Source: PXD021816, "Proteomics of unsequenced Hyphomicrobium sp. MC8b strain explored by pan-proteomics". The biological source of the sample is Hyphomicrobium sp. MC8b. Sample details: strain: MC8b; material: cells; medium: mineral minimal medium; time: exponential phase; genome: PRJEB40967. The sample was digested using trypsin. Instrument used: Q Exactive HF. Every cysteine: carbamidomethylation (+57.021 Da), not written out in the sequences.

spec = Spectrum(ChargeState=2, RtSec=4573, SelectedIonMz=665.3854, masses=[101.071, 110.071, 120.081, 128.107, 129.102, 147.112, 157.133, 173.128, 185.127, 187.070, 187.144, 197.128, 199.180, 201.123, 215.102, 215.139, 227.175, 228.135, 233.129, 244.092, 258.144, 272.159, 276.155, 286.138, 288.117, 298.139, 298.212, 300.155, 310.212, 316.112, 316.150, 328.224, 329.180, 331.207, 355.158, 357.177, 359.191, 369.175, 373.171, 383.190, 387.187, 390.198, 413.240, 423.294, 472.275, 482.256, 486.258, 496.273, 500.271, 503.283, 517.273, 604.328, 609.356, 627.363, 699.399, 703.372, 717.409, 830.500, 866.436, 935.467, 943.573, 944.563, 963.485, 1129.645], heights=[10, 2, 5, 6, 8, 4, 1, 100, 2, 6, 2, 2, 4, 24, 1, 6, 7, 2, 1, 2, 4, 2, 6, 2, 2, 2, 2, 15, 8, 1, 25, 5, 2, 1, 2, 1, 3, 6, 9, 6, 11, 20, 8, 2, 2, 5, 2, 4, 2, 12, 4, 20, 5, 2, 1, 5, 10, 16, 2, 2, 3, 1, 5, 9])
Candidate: not identified